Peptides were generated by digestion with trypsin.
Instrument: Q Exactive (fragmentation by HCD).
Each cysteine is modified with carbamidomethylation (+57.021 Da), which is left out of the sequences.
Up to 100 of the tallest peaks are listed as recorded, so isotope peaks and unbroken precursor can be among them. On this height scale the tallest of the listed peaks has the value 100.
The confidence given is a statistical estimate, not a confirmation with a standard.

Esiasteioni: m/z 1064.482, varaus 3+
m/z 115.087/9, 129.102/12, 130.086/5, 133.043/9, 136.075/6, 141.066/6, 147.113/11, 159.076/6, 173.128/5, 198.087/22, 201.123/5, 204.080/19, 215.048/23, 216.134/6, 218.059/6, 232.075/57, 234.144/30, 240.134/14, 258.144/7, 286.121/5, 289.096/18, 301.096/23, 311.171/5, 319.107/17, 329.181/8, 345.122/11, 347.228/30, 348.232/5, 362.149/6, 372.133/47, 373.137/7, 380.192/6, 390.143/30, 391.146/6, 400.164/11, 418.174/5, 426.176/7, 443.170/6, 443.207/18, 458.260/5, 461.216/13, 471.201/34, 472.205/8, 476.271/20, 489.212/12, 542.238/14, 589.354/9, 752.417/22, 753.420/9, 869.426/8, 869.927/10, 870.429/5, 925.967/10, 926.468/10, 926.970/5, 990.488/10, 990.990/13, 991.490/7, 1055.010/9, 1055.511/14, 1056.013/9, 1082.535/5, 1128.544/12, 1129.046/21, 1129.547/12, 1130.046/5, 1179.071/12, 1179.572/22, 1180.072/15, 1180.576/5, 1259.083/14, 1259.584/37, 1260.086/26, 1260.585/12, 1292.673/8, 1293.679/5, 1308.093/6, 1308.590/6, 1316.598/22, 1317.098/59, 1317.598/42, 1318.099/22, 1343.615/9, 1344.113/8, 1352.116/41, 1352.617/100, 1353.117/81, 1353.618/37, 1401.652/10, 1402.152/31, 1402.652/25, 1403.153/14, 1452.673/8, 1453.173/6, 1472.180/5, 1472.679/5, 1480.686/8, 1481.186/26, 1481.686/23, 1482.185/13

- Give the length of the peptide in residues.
  It contains 28 residues.

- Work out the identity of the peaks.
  {"147.113": "y1", "234.144": "y2", "347.228": "y3", "476.271": "y4", "589.354": "y5", "752.417": "y6", "1082.535": "y10", "1292.673": "y12", "869.426": "y15^2+", "925.967": "y16^2+", "990.488": "y17^2+", "1055.010": "y18^2+", "1128.544": "y19^2+", "1179.071": "y20^2+", "1259.083": "y21^2+", "1316.598": "y22^2+", "1352.116": "y23^2+", "1401.652": "y24^2+", "1480.686": "y26^2+", "232.075": "b2", "289.096": "b3", "390.143": "b4", "489.212": "b5", "129.102": "y1-18", "130.086": "y1-17", "216.134": "y2-18", "458.260": "y4-18", "1308.093": "y22-17^2+", "1472.180": "y26-17^2+", "372.133": "b4-18", "471.201": "b5-18", "542.238": "b6-18", "204.080": "a2", "362.149": "a4", "461.216": "a5", "141.066": "GT-18 internal", "159.076": "GT internal", "173.128": "TV-28 internal", "201.123": "TV internal", "218.059": "CG internal", "240.134": "GTV-18 internal", "258.144": "GTV internal", "301.096": "CGT-18 internal", "319.107": "CGT internal", "329.181": "GTVA internal", "418.174": "CGTV internal", "133.043": "immonium C(cam)", "136.075": "immonium Y", "348.232": "y3 iso1", "373.137": "b4-18 iso1", "391.146": "b4 iso1", "472.205": "b5-18 iso1", "753.420": "y6 iso1", "869.927": "y15^2+ iso1", "870.429": "y15^2+ iso2", "926.468": "y16^2+ iso1", "926.970": "y16^2+ iso2", "990.990": "y17^2+ iso1", "991.490": "y17^2+ iso2", "1055.511": "y18^2+ iso1", "1056.013": "y18^2+ iso2", "1129.046": "y19^2+ iso1", "1129.547": "y19^2+ iso2", "1130.046": "y19^2+ iso3", "1179.572": "y20^2+ iso1", "1180.072": "y20^2+ iso2", "1180.576": "y20^2+ iso3", "1259.584": "y21^2+ iso1", "1260.086": "y21^2+ iso2", "1260.585": "y21^2+ iso3", "1293.679": "y12 iso1", "1308.590": "y22-17^2+ iso1", "1317.098": "y22^2+ iso1", "1317.598": "y22^2+ iso2", "1318.099": "y22^2+ iso3", "1352.617": "y23^2+ iso1", "1353.117": "y23^2+ iso2", "1353.618": "y23^2+ iso3", "1402.152": "y24^2+ iso1", "1402.652": "y24^2+ iso2", "1403.153": "y24^2+ iso3", "1472.679": "y26-17^2+ iso1", "1481.186": "y26^2+ iso1", "1481.686": "y26^2+ iso2", "1482.185": "y26^2+ iso3"}

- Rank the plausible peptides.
  ACGTVADCTFEELCERPLGASDYLELSK [secure]

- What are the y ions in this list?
  y1, y2, y3, y4, y5, y6, y10, y12, y15, y16, y17, y18, y19, y20, y21, y22, y23, y24 and y26.

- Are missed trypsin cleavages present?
  No missed sites.

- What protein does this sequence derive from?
  AFG1-like ATPase (AFG1L, Q8WV93), residues 339 to 366.

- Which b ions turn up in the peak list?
  b2, b3, b4 and b5.